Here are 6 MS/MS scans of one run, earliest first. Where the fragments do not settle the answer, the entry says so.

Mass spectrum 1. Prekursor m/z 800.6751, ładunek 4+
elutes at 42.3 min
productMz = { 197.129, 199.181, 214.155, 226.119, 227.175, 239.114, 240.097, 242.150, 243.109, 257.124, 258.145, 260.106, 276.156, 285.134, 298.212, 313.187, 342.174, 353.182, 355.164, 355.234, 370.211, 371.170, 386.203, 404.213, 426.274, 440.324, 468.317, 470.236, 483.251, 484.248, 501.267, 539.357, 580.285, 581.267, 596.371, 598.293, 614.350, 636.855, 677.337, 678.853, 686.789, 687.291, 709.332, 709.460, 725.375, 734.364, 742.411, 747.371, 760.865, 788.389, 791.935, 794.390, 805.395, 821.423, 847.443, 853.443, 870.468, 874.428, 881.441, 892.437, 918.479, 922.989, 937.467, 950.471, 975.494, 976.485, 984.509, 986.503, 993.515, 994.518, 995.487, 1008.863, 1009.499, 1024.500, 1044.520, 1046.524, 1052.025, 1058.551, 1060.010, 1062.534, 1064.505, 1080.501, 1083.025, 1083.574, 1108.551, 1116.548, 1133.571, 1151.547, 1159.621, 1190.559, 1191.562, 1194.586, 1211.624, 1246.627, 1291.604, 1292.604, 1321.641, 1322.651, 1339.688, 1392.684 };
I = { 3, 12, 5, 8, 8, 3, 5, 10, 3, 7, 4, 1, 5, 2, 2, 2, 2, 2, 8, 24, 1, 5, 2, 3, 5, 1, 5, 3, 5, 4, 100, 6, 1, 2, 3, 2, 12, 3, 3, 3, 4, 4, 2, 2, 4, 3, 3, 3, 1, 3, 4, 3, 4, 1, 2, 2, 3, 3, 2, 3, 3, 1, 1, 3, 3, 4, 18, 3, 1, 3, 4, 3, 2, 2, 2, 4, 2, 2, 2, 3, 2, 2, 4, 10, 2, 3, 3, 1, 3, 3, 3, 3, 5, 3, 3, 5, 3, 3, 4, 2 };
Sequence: LLQIAGISPHGNALGASMQQQVNQQIPQEK via the M+1 peak
Estimated probability: 0.90
Formula: C137H228N42O44S
Observed mass: 3198.671 Da (M+1 peak)
Labelled peaks:
276.156: y2
404.213: y3
501.267: y4
614.350: y5
742.411: y6
870.468: y7
984.509: y8
1083.574: y9
1211.624: y10
1339.688: y11
227.175: b2
355.234: b3
468.317: b4
539.357: b5
596.371: b6
709.460: b7
636.855: b13++
994.518: b20++
1058.551: b21++
258.145: y2-H2O
386.203: y3-H2O
483.251: y4-H2O
725.375: y6-NH3
853.443: y7-NH3
791.935: b17-H2O++
199.181: a2
440.324: a4
214.155: int LQ-CO
226.119: int PQ
242.150: int LQ
243.109: int NQ
257.124: int QQ
260.106: int MQ
313.187: int QIA
342.174: int QVN
355.164: int PQE
370.211: int QQI
426.274: int LQIA
470.236: int QQVN
484.248: int QQQV

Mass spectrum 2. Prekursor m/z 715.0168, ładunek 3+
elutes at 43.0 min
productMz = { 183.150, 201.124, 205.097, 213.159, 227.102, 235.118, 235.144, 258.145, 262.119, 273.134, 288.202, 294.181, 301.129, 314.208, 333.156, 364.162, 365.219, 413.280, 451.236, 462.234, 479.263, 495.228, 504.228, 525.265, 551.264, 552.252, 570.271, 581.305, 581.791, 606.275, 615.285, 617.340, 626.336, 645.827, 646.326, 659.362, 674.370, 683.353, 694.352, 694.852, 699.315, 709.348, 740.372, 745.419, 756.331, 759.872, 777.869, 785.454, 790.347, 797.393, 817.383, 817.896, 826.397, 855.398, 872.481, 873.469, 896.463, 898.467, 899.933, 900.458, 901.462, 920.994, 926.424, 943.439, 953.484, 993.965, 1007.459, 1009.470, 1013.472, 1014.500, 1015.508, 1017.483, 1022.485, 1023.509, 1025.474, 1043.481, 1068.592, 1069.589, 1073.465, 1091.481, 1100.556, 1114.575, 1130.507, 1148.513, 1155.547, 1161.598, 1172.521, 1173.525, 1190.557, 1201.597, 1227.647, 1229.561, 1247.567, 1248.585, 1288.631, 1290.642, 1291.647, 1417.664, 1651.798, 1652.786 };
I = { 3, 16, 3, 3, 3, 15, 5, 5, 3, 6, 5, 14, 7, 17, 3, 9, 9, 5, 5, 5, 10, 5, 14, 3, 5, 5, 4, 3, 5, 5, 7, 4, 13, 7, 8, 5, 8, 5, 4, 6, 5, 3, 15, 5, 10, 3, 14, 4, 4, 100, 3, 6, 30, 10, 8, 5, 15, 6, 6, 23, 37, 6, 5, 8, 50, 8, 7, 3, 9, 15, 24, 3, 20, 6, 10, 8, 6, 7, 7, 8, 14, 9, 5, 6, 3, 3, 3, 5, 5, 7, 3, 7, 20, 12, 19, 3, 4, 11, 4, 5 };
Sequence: VGTSFPHESTFGVGNFNAFK
Estimated probability: 0.99
Formula: C99H139N25O29
Observed mass: 2142.029 Da
Labelled peaks:
294.181: y2
365.219: y3
479.263: y4
626.336: y5
740.372: y6
797.393: y7
896.463: y8
953.484: y9
1100.556: y10
1201.597: y11
1288.631: y12
1417.664: y13
709.348: y13++
777.869: y14++
1651.798: y15
826.397: y15++
899.933: y16++
943.439: y17++
993.965: y18++
1022.485: y19++
258.145: b3
855.398: b8
1043.481: b10
1190.557: b11
1247.567: b12
462.234: y4-NH3
817.383: y15-H2O++
817.896: y15-NH3++
1013.472: y19-H2O++
1025.474: b10-H2O
1172.521: b11-H2O
1229.561: b12-H2O
615.285: b12-H2O++
205.097: int FG
235.118: int PH
262.119: int NF
333.156: int FNA
364.162: int PHE

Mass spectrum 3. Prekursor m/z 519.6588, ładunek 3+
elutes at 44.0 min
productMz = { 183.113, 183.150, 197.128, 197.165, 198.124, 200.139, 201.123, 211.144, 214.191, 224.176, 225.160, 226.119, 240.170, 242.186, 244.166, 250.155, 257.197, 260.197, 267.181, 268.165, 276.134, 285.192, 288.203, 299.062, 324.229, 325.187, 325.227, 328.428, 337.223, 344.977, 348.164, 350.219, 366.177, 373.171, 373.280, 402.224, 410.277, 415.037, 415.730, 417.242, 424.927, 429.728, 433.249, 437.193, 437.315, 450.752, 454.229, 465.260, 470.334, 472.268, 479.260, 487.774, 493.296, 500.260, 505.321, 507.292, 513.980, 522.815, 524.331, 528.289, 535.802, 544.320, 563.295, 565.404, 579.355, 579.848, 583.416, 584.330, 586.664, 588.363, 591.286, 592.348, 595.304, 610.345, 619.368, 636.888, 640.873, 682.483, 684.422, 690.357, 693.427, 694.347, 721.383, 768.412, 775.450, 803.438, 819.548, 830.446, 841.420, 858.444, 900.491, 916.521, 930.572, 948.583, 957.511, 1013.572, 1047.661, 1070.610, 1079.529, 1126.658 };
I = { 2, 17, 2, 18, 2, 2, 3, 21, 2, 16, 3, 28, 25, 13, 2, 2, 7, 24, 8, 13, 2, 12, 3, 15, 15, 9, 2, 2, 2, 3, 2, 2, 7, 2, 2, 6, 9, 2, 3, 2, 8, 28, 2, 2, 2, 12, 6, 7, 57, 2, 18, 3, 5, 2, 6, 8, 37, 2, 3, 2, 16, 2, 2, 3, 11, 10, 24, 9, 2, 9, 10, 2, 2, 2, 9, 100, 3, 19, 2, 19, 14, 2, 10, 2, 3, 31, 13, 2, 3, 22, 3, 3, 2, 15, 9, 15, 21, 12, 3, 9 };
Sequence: (carb)-KLPQVEHVLPLLK
Estimated probability: 0.99
Formula: C73H125N19O18
Observed mass: 1555.955 Da
Labelled peaks:
260.197: y2
373.280: y3
470.334: y4
583.416: y5
682.483: y6
819.548: y7
410.277: y7++
948.583: y8
1047.661: y9
524.331: y9++
588.363: y10++
636.888: y11++
424.927: y11+++
693.427: y12++
285.192: b2
487.774: b8++
544.320: b9++
242.186: y2-H2O
930.572: y8-H2O
579.355: y10-H2O++
579.848: y10-NH3++
684.422: y12-H2O++
267.181: b2-H2O
268.165: b2-NH3
183.113: b3-NH3++
592.348: b5-NH3
721.383: b6-NH3
858.444: b7-NH3
429.728: b7-NH3++
957.511: b8-NH3
479.260: b8-NH3++
1070.610: b9-NH3
535.802: b9-NH3++
584.330: b10-NH3++
640.873: b11-NH3++
257.197: a2
513.980: p-NH3+++
183.150: int LP-CO
198.124: int PQ-CO
211.144: int LP
226.119: int PQ
324.229: int LPL
325.187: int PQV
348.164: int VEH-H2O
350.219: int HVL
366.177: int VEH
437.315: int LPLL
454.229: int PQVE
591.286: int PQVEH
690.357: int PQVEHV

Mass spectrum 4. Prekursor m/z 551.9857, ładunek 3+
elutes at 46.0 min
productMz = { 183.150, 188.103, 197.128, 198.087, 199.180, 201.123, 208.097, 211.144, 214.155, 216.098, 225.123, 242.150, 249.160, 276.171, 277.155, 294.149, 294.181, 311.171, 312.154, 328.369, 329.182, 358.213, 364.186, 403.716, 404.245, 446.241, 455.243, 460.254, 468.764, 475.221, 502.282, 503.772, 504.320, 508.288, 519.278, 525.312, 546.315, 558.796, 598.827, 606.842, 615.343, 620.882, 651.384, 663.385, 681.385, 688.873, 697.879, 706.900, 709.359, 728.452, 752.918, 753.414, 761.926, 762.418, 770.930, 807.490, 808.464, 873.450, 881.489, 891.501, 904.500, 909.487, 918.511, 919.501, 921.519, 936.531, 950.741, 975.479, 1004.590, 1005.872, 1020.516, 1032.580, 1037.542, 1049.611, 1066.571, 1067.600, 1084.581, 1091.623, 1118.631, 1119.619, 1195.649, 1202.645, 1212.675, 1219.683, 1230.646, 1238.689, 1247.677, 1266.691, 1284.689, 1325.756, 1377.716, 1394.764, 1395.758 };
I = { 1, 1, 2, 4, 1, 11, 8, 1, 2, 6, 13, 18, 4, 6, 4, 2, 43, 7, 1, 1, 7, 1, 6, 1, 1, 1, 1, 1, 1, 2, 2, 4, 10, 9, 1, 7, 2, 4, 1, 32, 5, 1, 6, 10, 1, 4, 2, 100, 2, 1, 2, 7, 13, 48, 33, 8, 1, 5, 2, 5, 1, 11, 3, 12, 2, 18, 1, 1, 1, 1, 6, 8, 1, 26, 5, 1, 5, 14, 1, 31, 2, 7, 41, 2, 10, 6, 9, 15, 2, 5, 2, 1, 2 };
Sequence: IQSIYLERFPIFK
Estimated probability: 0.99
Formula: C81H124N18O19
Observed mass: 1652.935 Da
Labelled peaks:
294.181: y2
504.320: y4
651.384: y5
807.490: y6
404.245: y6++
936.531: y7
468.764: y7++
1049.611: y8
525.312: y8++
1212.675: y9
606.842: y9++
1325.756: y10
663.385: y10++
706.900: y11++
770.930: y12++
242.150: b2
329.182: b3
502.282: b8++
1247.677: b10
276.171: y2-H2O
277.155: y2-NH3
918.511: y7-H2O
919.501: y7-NH3
460.254: y7-NH3++
1032.580: y8-NH3
1195.649: y9-NH3
1395.758: y11-NH3
761.926: y12-H2O++
762.418: y12-NH3++
225.123: b2-NH3
311.171: b3-H2O
312.154: b3-NH3
1230.646: b10-NH3
615.343: b10-H2O++
214.155: a2
1219.683: a10
183.150: int PI-CO
188.103: int QS-CO
198.087: int QS-H2O
201.123: int SI
211.144: int PI
216.098: int QS
358.213: int FPI
364.186: int SIY
519.278: int IYLE

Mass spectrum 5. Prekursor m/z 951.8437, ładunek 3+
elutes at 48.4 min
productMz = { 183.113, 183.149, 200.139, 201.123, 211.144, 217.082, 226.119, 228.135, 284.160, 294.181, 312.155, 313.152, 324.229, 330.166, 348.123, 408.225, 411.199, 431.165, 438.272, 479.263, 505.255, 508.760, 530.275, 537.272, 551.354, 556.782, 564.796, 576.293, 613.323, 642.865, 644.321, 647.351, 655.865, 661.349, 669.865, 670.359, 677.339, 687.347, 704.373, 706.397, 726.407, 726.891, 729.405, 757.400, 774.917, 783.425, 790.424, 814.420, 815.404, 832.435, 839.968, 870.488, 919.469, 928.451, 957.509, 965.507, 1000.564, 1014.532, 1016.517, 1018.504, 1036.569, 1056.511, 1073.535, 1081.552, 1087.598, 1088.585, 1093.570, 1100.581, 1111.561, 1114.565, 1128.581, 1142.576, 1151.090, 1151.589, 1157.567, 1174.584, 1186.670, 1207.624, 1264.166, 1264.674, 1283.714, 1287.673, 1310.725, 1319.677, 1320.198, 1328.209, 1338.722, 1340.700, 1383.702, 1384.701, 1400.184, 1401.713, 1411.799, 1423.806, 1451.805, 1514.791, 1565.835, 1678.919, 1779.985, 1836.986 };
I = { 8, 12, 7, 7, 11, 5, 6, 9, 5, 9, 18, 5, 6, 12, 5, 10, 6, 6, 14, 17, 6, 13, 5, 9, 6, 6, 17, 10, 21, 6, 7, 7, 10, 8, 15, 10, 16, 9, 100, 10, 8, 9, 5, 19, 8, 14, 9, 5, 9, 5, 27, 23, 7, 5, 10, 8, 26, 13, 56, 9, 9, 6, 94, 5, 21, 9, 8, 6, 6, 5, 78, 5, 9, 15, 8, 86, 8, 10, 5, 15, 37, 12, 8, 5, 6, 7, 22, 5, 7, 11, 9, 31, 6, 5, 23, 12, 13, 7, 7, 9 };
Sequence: IRMENILSGNPLLNLTGPSQPQANFK via the M+1 peak
Estimated probability: 0.90
Formula: C125H206N36O38S
Observed mass: 2852.509 Da (M+1 peak)
Labelled peaks:
294.181: y2
408.225: y3
479.263: y4
704.373: y6
832.435: y7
919.469: y8
1016.517: y9
508.760: y9++
1073.535: y10
537.272: y10++
1174.584: y11
1287.673: y12
1401.713: y13
1514.791: y14
201.123: b3++
530.275: b4
644.321: b5
757.400: b6
870.488: b7
957.509: b8
1014.532: b9
1128.581: b10
564.796: b10++
613.323: b11++
1338.722: b12
669.865: b12++
1451.805: b13
726.407: b13++
1565.835: b14
783.425: b14++
1678.919: b15
839.968: b15++
1779.985: b16
1836.986: b17
687.347: y6-NH3
815.404: y7-NH3
1056.511: y10-NH3
1157.567: y11-NH3
1383.702: y13-H2O
1384.701: y13-NH3
1111.561: b10-NH3
1207.624: b11-H2O
661.349: b12-NH3++
774.917: b14-NH3++
729.405: a6
1100.581: a10
1310.725: a12
1423.806: a13
183.149: int PL-CO
200.139: int NI-CO
211.144: int PL
226.119: int QP
228.135: int NI
313.152: int PSQ
324.229: int PLL
411.199: int PQAN
438.272: int NPLL
551.354: int PLLNL

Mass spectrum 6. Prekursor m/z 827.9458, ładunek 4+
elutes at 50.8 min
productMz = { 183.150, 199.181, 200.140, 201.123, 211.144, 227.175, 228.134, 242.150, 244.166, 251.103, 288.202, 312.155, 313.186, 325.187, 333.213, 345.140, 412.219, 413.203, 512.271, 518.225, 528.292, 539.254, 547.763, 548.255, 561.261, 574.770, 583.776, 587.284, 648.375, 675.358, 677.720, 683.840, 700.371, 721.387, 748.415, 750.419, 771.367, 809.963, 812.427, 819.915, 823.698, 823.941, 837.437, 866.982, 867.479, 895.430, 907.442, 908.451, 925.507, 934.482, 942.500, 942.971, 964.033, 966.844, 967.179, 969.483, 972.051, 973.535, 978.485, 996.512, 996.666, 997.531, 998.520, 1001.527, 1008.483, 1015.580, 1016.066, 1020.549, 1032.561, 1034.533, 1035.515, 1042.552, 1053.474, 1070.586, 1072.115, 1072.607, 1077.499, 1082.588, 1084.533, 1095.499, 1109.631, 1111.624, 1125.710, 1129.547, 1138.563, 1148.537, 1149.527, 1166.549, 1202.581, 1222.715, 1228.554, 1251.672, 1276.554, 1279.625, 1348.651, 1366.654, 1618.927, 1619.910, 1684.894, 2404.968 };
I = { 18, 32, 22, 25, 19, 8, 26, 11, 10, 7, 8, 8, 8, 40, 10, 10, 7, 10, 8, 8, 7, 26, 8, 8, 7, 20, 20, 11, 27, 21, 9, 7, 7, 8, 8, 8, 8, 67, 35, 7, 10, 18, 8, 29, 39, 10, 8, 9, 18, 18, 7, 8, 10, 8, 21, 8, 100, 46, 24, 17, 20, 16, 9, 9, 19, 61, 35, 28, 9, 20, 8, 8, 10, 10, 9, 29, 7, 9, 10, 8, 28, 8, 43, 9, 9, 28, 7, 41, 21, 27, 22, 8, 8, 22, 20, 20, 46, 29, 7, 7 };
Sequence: LLGTQHGEGN(deam)SALSPLNPGELLIALHNIDSVK
Estimated probability: 0.55
Other contenders: LLGTQ(deam)HGEGNSALSPLNPGELLIALHNIDSVK (0.35)
Observed mass: 3307.754 Da
Labelled peaks (best match):
333.213: y3
675.358: y6
812.427: y7
925.507: y8
1109.631: y10
1222.715: y11
1618.927: y15
809.963: y15++
866.982: y16++
972.051: y18++
648.375: y18+++
1015.580: y19++
1072.115: y20++
227.175: b2
1008.483: b10
1095.499: b11
548.255: b11++
1166.549: b12
583.776: b12++
1279.625: b13
1366.654: b14
683.840: b14++
1077.499: b11-H2O
539.254: b11-H2O++
1148.537: b12-H2O
1149.527: b12-NH3
574.770: b12-H2O++
1348.651: b14-H2O
978.485: b20-H2O++
1035.515: b21-NH3++
199.181: a2
823.698: p-NH3++++
183.150: int PL-CO
200.140: int LN-CO
201.123: int LS
211.144: int PL
228.134: int LN
325.187: int PLN
412.219: int SPLN
823.941: p-NH3++++ 13C
867.479: y16++ 13C

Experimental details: The sample is from Homo sapiens. Recorded for this sample: run type: fraction series; material: cell lysate tryptic digest; method: 2D SCX-RP UHPLC-MS/MS, short gradients; fraction: SCX 100 mM salt step. For digestion, trypsin was used. How were the ions fragmented? By HCD.